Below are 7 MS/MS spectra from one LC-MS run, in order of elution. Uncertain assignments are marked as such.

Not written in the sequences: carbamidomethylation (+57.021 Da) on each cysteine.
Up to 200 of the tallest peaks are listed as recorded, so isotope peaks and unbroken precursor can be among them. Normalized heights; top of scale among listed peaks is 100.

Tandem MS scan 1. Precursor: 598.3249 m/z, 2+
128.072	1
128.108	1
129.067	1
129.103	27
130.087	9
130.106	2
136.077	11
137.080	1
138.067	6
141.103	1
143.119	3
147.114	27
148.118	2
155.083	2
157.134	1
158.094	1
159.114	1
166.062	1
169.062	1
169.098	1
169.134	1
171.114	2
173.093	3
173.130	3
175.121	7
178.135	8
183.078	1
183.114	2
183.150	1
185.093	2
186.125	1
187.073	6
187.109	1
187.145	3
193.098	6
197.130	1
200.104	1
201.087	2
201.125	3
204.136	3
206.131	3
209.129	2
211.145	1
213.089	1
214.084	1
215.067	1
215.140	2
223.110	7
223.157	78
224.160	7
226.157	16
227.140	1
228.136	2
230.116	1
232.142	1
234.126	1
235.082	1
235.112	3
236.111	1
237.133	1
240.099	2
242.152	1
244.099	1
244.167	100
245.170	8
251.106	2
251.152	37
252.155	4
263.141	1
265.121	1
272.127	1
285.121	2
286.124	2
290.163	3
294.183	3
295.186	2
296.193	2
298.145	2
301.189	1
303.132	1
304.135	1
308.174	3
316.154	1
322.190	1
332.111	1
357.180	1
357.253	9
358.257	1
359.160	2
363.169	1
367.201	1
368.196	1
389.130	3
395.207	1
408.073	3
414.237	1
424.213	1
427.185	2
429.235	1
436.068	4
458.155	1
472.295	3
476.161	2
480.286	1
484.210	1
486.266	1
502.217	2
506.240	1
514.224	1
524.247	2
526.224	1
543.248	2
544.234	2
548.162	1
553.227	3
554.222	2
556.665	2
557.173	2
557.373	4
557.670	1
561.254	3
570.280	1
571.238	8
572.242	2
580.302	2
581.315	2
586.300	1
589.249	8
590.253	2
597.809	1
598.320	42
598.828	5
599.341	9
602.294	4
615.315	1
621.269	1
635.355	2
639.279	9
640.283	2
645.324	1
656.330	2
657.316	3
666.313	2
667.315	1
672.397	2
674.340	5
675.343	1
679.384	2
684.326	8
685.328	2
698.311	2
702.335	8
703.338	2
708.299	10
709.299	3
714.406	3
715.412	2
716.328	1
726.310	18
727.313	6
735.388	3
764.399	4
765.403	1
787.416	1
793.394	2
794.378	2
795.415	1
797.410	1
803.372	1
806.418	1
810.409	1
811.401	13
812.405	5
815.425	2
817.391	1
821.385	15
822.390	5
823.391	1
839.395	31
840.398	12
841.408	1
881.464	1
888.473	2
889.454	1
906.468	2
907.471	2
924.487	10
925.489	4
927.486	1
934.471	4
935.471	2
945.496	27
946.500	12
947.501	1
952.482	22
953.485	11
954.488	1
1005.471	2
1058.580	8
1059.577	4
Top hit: HIGSEDSLLPK
Posterior probability: 0.99
Mods: none | Precursor mass error: +9.0 ppm | Precursor neutral mass: 1194.635 Da | Peptide ends: one end was not made by the enzyme | Stretches of unproven order: none
Matched peaks: 244.167 y2+; 223.157 a2+; 598.320 precursor++; 251.152 b2+; 839.395 b8+; 129.103 y1-H2O+; 147.114 y1+; 945.496 y9+; 952.482 b9+; 726.310 b7+; 226.157 y2-H2O+; 821.385 b8-H2O+; 811.401 a8+; 946.500 y9+ M+1; 840.398 b8+ M+1; 953.485 b9+ M+1; 708.299 b7-H2O+; 924.487 a9+; 357.253 y3+; 130.087 y1-NH3+; 639.279 b6+; 245.170 y2+ M+1; 1058.580 y10+; 224.160 a2+ M+1; 727.313 b7+ M+1; 822.390 b8-H2O+ M+1; 812.405 a8+ M+1; 925.489 a9+ M+1; 1059.577 y10+ M+1; 934.471 b9-H2O+; 252.155 b2+ M+1; 557.373 y5+; 143.119 int(IG-CO); 201.125 int(SL); 290.163 b3-H2O+; 709.299 b7-H2O+ M+1; 173.130 int(SL-CO); 308.174 b3+; 640.283 b6+ M+1; 524.247 b5+; 130.106 y1-H2O+ M+1; 148.118 y1+ M+1; 171.114 int(IG); 888.473 y8+; 698.311 a7+; 183.114 int(SL-H2O); 672.397 y6+; 935.471 b9-H2O+ M+1; 954.488 b9+ M+2; 183.150 int(LP-CO); 332.111 int(SED); 621.269 b6-H2O+; 358.257 y3+ M+1; 227.140 y2-NH3+; 211.145 int(LP); 395.207 b4+; 823.391 b8-H2O+ M+2; 841.408 b8+ M+2; 506.240 b5-H2O+; 947.501 y9+ M+2; 429.235 int(DSLL); 316.154 int(DSL); 927.486 y9-H2O+

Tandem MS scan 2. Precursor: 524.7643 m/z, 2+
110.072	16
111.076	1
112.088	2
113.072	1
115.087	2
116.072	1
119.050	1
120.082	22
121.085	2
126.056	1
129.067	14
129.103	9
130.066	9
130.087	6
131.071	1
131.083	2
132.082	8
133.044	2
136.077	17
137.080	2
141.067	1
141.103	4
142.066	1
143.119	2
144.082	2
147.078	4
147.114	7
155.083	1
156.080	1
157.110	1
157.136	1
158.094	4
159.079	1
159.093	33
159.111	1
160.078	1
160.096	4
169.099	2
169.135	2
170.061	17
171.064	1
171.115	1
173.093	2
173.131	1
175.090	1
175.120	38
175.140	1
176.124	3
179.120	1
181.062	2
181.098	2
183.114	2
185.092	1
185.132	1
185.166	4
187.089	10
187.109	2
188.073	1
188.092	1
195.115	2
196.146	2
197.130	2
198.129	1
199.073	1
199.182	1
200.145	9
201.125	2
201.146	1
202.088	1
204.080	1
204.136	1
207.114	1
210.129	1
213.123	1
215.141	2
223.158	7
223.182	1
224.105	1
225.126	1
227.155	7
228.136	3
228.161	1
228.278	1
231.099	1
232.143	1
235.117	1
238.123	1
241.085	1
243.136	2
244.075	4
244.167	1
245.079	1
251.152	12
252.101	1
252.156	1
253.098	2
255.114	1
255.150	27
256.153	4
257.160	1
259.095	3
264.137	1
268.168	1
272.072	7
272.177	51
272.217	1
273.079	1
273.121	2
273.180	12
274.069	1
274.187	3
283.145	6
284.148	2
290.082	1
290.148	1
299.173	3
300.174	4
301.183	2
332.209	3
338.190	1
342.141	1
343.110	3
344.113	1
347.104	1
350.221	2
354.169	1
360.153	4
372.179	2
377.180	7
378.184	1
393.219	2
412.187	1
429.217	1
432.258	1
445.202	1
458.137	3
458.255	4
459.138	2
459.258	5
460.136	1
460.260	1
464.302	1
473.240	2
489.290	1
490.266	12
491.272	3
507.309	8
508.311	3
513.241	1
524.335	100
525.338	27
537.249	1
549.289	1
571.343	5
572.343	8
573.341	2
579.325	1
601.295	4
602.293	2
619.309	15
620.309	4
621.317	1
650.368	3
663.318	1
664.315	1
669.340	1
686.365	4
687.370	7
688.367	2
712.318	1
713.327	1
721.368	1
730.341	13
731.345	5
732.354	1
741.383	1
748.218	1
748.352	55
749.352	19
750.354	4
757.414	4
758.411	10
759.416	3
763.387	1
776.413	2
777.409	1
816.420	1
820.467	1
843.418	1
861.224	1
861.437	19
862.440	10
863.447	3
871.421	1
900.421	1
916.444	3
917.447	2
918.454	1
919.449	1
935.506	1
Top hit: WIEELSDR isolated at M+1
Posterior probability: 0.99
Mods: none | Precursor neutral mass: 1047.514 Da (M+1 peak) | Stretches of unproven order: none
Matched peaks: 748.352 y6+; 272.177 a2+; 175.120 y1+; 159.093 imm W; 749.352 y6+ M+1; 861.437 y7+; 619.309 y5+; 730.341 y6-H2O+; 490.266 y4+; 862.440 y7+ M+1; 377.180 y3+; 731.345 y6-H2O+ M+1; 158.094 y1-NH3+; 160.096 imm W M+1; 300.174 b2+; 620.309 y5+ M+1; 360.153 y3-NH3+; 750.354 y6+ M+2; 601.295 y5-H2O+; 259.095 int(EE); 491.272 y4+ M+1; 863.447 y7+ M+2; 176.124 y1+ M+1; 112.088 imm R-NH3; 201.125 int(LS); 243.136 int(IE); 602.293 y5-H2O+ M+1; 215.141 int(IE-CO); 183.114 int(LS-H2O); 372.179 int(IEE); 473.240 y4-NH3+; 273.121 y2-NH3+; 290.148 y2+; 354.169 int(IEE-H2O); 241.085 int(EE-H2O); 621.317 y5+ M+2; 225.126 int(IE-H2O); 732.354 y6-H2O+ M+2; 157.110 y1-H2O+; 429.217 b3+; 378.184 y3+ M+1; 173.131 int(LS-CO); 231.099 int(EE-CO)

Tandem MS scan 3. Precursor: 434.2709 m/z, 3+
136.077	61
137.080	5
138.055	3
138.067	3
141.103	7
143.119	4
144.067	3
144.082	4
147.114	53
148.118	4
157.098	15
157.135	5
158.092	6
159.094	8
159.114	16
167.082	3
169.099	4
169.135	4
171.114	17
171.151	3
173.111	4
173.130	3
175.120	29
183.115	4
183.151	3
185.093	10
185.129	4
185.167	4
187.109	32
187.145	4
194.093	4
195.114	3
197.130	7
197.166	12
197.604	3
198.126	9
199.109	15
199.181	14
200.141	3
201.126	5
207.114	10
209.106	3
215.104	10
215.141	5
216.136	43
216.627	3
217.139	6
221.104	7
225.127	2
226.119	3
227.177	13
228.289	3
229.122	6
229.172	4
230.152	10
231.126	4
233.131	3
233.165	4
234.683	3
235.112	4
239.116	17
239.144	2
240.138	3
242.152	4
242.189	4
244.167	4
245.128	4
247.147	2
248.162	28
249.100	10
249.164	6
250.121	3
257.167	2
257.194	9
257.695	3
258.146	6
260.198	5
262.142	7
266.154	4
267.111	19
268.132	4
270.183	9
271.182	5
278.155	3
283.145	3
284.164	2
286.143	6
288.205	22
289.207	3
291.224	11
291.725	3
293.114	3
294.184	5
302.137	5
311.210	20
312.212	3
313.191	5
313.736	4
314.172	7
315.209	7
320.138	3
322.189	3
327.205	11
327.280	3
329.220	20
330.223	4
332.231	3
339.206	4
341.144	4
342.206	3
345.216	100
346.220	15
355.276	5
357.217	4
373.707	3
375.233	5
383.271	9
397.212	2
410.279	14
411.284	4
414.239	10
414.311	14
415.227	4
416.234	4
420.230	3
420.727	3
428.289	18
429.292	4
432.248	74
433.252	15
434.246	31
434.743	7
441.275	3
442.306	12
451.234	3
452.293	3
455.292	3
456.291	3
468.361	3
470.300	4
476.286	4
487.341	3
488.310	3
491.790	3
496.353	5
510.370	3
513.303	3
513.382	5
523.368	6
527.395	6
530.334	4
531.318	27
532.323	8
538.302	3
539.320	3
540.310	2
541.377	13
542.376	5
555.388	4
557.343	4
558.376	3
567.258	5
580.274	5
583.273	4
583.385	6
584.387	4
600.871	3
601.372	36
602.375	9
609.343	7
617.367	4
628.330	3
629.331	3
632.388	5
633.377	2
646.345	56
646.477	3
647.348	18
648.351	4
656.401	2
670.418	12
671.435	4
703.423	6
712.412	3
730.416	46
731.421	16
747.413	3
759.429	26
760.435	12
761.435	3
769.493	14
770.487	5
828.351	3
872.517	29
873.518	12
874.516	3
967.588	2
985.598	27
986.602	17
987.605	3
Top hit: VSKLLLDVSPTK isolated at M+1
Posterior probability: 0.99
Mods: none | Precursor neutral mass: 1299.791 Da (M+1 peak) | Stretches of unproven order: none
Matched peaks: 345.216 y3+; 432.248 y4+; 646.345 y6+; 147.114 y1+; 216.136 int(SK); 601.372 y11++ M+1; 187.109 b2+; 872.517 y8+; 248.162 y2+; 985.598 y9+; 531.318 y5+; 759.429 y7+; 329.220 int(SKL); 311.210 int(SKL-H2O); 428.289 b4+; 647.348 y6+ M+1; 986.602 y9+ M+1; 171.114 int(PT-CO); 159.114 a2+; 157.098 int(SP-CO); 199.109 int(PT); 433.252 y4+ M+1; 346.220 y3+ M+1; 769.493 b7+; 199.181 int(LL-CO); 410.279 b4-H2O+; 227.177 int(LL); 541.377 b5+; 760.435 y7+ M+1; 442.306 int(SKLL); 873.518 y8+ M+1; 327.205 y3-H2O+; 185.093 int(SP); 215.104 int(DV); 230.152 y2-H2O+; 414.239 y4-H2O+; 198.126 int(SK-H2O); 532.323 y5+ M+1; 229.122 int(LD); 249.164 y2+ M+1; 523.368 b5-H2O+; 286.143 int(SPT); 217.139 int(SK) M+1; 201.126 int(LD-CO); 513.382 a5+; 302.137 int(DVS); 355.276 int(KLL); 542.376 b5+ M+1; 330.223 int(SKL) M+1; 148.118 y1+ M+1; 648.351 y6+ M+2; 268.132 int(SPT-H2O); 411.284 b4-H2O+ M+1; 266.154 int(VSP-H2O); 242.189 int(KL); 173.111 y3++; 429.292 b4+ M+1; 169.099 b2-H2O+; 455.292 int(LLLD); 513.303 y5-H2O+; 987.605 y9+ M+2; 441.275 int(LLDV); 761.435 y7+ M+2; 216.627 y4++; 628.330 y6-H2O+; 874.516 y8+ M+2; 468.361 int(KLLL); 312.212 int(SKL-H2O) M+1; 342.206 int(LLD); 629.331 y6-H2O+ M+1; 167.082 int(SP-H2O); 600.871 y11++; 284.164 int(VSP); 967.588 y9-H2O+

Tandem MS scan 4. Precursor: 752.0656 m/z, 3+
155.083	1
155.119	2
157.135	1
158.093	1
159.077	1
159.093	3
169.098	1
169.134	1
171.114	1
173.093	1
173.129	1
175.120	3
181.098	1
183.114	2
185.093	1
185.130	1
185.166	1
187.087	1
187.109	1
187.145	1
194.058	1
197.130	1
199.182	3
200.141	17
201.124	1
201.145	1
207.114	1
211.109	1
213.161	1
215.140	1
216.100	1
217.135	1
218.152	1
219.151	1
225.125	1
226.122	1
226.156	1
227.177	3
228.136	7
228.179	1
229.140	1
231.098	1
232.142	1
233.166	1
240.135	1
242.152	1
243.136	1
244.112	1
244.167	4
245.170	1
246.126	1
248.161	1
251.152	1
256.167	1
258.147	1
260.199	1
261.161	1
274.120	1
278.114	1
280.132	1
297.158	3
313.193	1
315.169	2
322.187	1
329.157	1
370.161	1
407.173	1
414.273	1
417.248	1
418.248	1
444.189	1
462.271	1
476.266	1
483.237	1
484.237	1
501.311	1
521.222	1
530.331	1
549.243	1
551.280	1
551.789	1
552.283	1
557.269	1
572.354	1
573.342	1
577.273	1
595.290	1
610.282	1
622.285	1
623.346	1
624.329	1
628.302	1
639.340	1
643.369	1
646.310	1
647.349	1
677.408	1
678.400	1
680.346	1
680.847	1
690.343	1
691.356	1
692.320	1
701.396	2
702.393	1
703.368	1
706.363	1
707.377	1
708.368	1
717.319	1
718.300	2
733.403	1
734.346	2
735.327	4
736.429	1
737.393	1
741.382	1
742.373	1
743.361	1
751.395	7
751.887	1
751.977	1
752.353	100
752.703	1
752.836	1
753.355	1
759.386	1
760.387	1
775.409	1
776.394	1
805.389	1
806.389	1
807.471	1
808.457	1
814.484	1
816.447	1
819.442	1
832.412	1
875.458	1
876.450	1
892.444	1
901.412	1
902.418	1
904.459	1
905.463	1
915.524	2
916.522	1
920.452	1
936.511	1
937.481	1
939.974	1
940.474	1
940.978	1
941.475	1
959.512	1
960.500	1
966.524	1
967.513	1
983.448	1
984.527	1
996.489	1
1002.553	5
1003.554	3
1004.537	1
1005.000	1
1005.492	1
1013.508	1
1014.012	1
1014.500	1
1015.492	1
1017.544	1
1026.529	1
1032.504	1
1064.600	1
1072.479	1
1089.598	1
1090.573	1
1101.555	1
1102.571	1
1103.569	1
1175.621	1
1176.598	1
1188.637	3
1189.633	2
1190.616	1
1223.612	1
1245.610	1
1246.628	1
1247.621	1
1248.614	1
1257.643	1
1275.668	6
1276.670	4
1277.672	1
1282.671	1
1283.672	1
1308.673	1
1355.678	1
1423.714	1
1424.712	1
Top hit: IIFPTEKDEDKEAIFIMGR isolated at M+2
Posterior probability: 0.99
Mods: none | Precursor neutral mass: 2253.175 Da (M+2 peak) | Stretches of unproven order: P4-T5, E9-D10, I16-M17
Matched peaks: 751.395 precursor+++; 175.120 y1+; 199.182 a2+; 227.177 b2+; 701.396 b6+; 940.474 y16++ M+1; 623.346 y5+; 939.974 y16++; 572.354 b5+; 232.142 y2+; 158.093 y1-NH3+; 936.511 y8+; 1013.508 y17++; 807.471 y7+; 228.179 b2+ M+1; 940.978 y16++ M+2; 702.393 b6+ M+1; 1014.012 y17++ M+1; 736.429 y6+; 776.394 y13++; 1005.000 y17-NH3++; 1308.673 y11+; 941.475 y16++ M+3; 1424.712 y12+ M+1; 1064.600 y9+; 476.266 y4+; 1423.714 y12+; 832.412 y14-NH3++

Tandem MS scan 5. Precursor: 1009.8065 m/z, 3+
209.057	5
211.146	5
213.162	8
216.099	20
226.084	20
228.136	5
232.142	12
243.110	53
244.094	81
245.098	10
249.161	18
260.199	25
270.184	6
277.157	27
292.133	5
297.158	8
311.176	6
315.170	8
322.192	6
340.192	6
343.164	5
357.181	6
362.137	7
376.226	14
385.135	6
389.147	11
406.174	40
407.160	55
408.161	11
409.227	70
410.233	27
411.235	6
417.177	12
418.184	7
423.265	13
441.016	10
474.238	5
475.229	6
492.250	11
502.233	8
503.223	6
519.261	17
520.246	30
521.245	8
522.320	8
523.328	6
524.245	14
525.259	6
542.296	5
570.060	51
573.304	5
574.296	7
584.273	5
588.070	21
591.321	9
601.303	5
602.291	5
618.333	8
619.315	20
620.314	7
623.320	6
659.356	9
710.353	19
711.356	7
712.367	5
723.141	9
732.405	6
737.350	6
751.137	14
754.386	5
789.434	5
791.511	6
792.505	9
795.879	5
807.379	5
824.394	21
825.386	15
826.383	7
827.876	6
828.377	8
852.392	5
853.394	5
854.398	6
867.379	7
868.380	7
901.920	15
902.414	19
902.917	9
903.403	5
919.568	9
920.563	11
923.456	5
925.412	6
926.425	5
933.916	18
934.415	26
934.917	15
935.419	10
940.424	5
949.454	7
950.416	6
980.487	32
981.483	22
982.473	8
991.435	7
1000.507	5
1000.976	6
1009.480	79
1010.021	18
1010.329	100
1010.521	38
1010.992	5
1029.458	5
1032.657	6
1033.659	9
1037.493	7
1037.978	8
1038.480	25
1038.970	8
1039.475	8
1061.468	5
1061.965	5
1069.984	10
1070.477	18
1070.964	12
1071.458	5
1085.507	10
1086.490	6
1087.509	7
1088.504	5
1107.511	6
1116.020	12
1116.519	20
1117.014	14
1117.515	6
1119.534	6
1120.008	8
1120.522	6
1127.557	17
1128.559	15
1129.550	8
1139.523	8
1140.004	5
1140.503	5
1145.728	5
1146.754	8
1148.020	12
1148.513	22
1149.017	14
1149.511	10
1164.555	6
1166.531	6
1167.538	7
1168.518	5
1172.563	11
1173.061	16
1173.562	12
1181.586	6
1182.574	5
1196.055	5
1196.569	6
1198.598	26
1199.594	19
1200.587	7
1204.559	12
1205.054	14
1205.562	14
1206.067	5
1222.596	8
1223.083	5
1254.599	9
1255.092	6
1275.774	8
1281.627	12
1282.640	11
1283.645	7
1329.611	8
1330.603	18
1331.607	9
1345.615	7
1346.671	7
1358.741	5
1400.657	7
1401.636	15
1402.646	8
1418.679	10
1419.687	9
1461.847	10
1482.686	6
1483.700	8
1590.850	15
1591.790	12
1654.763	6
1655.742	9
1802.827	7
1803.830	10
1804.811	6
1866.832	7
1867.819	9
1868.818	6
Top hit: NQYLTLGVNTN(+0.98)GHGGHM(+15.99)AYGVNSVDSFR isolated at M+2
Posterior probability: 0.75
Lower-ranked matches: NQYLTLGVN(+0.98)TNGHGGHM(+15.99)AYGVNSVDSFR isolated at M+2 - 0.10; anything else - 0.15
Precursor neutral mass: 3026.398 Da (M+2 peak)
Matched peaks, assuming the first: 409.227 y3+; 243.110 b2+; 406.174 b3+; 980.487 y9+; 410.233 y3+ M+1; 981.483 y9+ M+1; 824.394 y7+; 226.084 b2-NH3+; 710.353 y6+; 519.261 b4+; 524.245 y4+; 389.147 b3-NH3+; 315.170 int(VNT); 297.158 int(VNT-H2O); 502.233 b4-NH3+; 711.356 y6+ M+1; 322.192 y2+; 270.184 int(LGV); 623.320 y5+; 411.235 y3+ M+2; 602.291 b5-H2O+; 292.133 int(AYG); 923.456 y8+; 807.379 y7-NH3+

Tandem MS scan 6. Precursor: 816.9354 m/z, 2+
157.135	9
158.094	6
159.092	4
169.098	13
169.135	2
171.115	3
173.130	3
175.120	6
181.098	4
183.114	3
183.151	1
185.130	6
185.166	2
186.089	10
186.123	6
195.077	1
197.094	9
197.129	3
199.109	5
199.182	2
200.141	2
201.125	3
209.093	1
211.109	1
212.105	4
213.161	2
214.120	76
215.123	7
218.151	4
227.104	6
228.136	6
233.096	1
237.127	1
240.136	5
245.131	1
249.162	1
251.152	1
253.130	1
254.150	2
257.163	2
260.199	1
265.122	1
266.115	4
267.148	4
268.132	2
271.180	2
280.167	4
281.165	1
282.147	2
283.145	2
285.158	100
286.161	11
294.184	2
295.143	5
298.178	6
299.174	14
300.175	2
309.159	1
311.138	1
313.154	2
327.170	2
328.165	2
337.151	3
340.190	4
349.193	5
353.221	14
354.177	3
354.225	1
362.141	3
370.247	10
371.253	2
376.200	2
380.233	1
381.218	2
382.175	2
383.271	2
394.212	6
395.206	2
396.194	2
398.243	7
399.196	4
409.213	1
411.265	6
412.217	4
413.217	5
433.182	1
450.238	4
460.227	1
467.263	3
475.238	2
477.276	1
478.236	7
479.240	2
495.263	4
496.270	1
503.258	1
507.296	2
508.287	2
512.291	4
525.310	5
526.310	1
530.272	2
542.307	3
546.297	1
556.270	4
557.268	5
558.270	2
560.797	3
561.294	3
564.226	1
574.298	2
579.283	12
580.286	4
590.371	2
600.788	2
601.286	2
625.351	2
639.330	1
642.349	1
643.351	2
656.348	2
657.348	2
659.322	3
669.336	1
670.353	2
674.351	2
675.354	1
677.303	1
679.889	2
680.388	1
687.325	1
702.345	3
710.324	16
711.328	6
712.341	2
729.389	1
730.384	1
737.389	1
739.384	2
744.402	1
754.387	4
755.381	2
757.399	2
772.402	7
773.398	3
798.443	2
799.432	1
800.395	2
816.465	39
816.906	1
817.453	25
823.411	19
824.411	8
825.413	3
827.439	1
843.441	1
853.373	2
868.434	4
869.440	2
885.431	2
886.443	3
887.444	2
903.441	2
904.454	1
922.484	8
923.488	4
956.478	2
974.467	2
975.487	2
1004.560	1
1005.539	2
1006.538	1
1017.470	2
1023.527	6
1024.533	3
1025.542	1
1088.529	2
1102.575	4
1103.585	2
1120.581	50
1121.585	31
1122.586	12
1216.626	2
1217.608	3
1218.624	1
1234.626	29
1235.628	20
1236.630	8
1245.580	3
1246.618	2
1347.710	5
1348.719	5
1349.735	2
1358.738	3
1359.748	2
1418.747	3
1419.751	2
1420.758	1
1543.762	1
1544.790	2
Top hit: VNAINPTVIMTEMAK isolated at M+1
Posterior probability: 0.99
Mods: none | Precursor neutral mass: 1631.856 Da (M+1 peak) | Stretches of unproven order: V1-N2, A14-K15
Matched peaks: 285.158 b3+; 214.120 b2+; 1120.581 y10+; 1121.585 y10+ M+1; 1234.626 y11+; 1235.628 y11+ M+1; 823.411 y7+; 710.324 y6+; 299.174 int(NAI); 579.283 y5+; 1122.586 y10+ M+2; 286.161 b3+ M+1; 186.089 int(NA); 370.247 a4+; 197.094 b2-NH3+; 157.135 int(AI-CO); 824.411 y7+ M+1; 922.484 y8+; 1236.630 y11+ M+2; 398.243 b4+; 478.236 y4+; 215.123 b2+ M+1; 1023.527 y9+; 185.130 int(AI); 298.178 int(PTV); 411.265 int(PTVI); 228.136 int(IN); 711.328 y6+ M+1; 158.094 int(NA-CO); 186.123 a2+; 1347.710 y12+; 1348.719 y12+ M+1; 295.143 int(NPT-H2O); 349.193 y3+; 199.109 int(PT); 413.217 int(NAIN); 280.167 int(PTV-H2O); 267.148 b3-H2O+; 218.151 y2+; 181.098 int(PT-H2O); 212.105 int(NP); 1102.575 y10-H2O+; 923.488 y8+ M+1; 495.263 b5-NH3+; 512.291 b5+; 580.286 y5+ M+1; 201.125 y2-NH3+; 560.797 y10++; 1024.533 y9+ M+1; 542.307 int(PTVIM); 362.141 int(MTE); 1217.608 y11-NH3+; 561.294 y10++ M+1; 1418.747 y13+; 825.413 y7+ M+2; 171.115 int(PT-CO); 643.351 int(PTVIMT); 268.132 b3-NH3+; 313.154 int(NPT); 381.218 b4-NH3+; 257.163 a3+; 1419.751 y13+ M+1; 200.141 y2-H2O+; 300.175 int(NAI) M+1; 479.240 y4+ M+1; 185.166 int(VI-CO); 1103.585 y10-H2O+ M+1; 213.161 int(VI); 371.253 a4+ M+1; 1420.758 y13+ M+2; 503.258 y9-H2O++; 245.131 int(IM); 496.270 b5-NH3+ M+1; 1025.542 y9+ M+2; 460.227 y4-H2O+; 380.233 b4-H2O+; 233.096 int(MT)

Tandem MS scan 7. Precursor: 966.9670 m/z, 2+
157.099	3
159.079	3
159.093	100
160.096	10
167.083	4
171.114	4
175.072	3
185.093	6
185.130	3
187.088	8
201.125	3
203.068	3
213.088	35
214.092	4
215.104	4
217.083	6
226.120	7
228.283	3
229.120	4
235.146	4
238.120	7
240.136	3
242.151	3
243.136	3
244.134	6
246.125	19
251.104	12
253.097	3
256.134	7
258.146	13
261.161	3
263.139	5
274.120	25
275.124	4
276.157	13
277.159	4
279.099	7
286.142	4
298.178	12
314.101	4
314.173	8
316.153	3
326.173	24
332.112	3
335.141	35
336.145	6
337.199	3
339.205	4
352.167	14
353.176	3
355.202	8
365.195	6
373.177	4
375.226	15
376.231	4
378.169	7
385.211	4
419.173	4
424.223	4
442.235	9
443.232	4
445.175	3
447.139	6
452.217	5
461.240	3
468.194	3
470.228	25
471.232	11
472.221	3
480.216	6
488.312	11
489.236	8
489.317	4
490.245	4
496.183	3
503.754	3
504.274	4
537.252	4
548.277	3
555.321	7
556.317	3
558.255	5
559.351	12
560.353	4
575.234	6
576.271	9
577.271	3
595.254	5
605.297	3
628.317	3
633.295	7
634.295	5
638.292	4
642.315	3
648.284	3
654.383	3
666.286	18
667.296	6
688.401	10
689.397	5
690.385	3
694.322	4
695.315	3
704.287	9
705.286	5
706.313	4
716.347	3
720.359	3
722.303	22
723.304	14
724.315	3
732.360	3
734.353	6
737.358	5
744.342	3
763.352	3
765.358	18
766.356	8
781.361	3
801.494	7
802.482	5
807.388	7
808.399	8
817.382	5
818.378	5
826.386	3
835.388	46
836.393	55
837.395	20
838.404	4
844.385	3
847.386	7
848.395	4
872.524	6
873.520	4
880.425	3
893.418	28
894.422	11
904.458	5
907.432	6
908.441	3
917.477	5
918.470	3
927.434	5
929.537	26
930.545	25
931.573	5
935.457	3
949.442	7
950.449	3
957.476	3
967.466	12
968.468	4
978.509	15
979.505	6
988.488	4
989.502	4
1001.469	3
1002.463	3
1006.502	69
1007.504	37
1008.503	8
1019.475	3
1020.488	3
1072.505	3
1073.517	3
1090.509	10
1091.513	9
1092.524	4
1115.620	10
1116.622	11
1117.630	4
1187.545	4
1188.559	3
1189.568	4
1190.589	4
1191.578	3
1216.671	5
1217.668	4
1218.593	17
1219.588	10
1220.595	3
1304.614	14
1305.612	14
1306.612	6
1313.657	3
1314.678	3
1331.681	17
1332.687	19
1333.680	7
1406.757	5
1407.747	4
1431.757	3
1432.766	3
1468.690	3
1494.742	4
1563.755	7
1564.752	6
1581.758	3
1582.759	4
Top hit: AVGHDGEVAGLPDIYSWF
Posterior probability: 0.99
Mods: none | Precursor mass error: +7.3 ppm | Precursor neutral mass: 1931.919 Da | Peptide ends: one end was not made by the enzyme | Stretches of unproven order: A1-V2, G3-H4, P12-D13, W17-F18
Matched peaks: 159.093 imm W; 1006.502 b11+; 836.393 b9+; 1007.504 b11+ M+1; 893.418 b10+; 326.173 int(LPD); 837.395 b9+ M+1; 1332.687 b14+ M+1; 765.358 b8+; 666.286 b7+; 1218.593 b13+; 1331.681 b14+; 978.509 a11+; 352.167 y2+; 894.422 b10+ M+1; 1219.588 b13+ M+1; 160.096 imm W M+1; 576.271 int(PDIYS); 489.236 int(PDIY); 766.356 b8+ M+1; 808.399 a9+; 1008.503 b11+ M+2; 1333.680 b14+ M+2; 1563.755 b16-H2O+; 979.505 a11+ M+1; 1564.752 b16-H2O+ M+1; 480.216 b5+; 667.296 b7+ M+1; 365.195 b4+; 818.378 b9-H2O+; 737.358 a8+; 927.434 y7+; 537.252 b6+; 1494.742 b15+; 1190.589 a13+; 171.114 b2+; 988.488 b11-H2O+; 286.142 int(GEV); 339.205 int(AGLP); 838.404 b9+ M+2; 638.292 a7+; 1582.759 b16+ M+1; 577.271 int(PDIYS) M+1; 337.199 a4+; 1220.595 b13+ M+2; 1581.758 b16+; 844.385 y15-H2O++; 242.151 int(AGL); 648.284 b7-H2O+; 1313.657 b14-H2O+; 503.754 b11++

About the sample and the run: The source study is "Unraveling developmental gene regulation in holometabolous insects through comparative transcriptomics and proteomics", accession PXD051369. Source organism: Bombyx mori. enzyme=trypsin. Mass spectrometer Orbitrap Exploris 480, fragmentation HCD.